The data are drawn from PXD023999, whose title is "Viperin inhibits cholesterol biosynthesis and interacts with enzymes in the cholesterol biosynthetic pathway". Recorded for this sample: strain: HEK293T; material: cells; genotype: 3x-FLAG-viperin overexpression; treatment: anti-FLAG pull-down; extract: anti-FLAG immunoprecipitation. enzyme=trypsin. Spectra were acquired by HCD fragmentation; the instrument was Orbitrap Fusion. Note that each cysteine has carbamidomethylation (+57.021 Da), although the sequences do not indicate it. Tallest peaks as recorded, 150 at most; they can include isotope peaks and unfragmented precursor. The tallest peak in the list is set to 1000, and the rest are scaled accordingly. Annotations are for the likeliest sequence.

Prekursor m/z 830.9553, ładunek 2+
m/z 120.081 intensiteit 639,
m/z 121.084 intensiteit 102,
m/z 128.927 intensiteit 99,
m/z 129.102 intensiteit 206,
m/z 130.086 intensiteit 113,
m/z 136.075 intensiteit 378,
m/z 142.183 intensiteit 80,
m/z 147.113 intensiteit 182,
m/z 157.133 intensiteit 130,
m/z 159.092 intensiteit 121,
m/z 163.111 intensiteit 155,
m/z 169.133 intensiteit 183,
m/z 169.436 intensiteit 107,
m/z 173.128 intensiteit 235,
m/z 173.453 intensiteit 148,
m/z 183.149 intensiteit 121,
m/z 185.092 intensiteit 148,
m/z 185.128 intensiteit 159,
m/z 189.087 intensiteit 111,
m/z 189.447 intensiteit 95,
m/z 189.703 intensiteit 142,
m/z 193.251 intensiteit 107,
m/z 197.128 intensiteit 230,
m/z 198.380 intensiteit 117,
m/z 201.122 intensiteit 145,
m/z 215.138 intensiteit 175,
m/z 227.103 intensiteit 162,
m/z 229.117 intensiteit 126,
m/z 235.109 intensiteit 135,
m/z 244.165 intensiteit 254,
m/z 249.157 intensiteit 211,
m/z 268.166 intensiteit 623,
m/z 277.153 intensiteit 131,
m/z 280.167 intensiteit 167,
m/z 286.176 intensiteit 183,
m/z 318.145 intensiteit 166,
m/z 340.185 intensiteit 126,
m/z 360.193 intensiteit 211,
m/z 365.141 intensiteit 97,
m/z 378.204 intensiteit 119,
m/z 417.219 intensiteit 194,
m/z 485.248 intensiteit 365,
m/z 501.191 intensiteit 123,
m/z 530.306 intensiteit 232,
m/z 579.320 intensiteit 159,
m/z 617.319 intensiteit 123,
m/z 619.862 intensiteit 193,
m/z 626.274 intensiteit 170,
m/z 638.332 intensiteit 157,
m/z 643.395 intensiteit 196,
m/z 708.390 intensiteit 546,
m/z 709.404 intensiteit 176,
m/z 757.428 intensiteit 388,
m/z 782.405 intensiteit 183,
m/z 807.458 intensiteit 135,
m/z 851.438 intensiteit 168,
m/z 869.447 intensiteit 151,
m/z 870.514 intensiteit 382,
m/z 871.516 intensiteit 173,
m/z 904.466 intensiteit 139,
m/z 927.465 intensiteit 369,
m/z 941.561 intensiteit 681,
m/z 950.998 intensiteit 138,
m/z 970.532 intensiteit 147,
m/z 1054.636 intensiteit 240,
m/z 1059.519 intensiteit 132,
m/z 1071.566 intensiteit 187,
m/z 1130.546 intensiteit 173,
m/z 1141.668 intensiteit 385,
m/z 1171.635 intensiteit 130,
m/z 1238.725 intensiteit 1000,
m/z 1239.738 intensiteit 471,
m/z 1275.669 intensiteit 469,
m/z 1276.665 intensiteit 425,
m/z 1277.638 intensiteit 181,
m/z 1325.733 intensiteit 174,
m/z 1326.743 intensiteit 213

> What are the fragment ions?
417.22 y3 +QNR; 530.31 y4 +I; 643.40 y5 +I; 757.43 y6 +N; 870.51 y7 +L; 941.56 y8 +A; 1054.64 y9 +L; 1141.67 y10 +S; 1238.73 y11 +P; 619.86 y11²⁺; 1325.73 y12 +S; 189.09 b2 +ST; 904.47 b9; 318.15 b3-H2O; 120.08 Imm-F; 121.08 Imm-F iso1; 871.52 y7 iso1; 1239.74 y11 iso1; 1326.74 y12 iso1

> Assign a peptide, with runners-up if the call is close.
STFSPSLALNIIQNR (prob. 99%)

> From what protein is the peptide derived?
RNA cytidine acetyltransferase (NAT10, Q9H0A0), residues 784 to 798.

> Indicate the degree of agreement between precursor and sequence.
The error is +1.0 ppm, given a calculated m/z of 830.9545.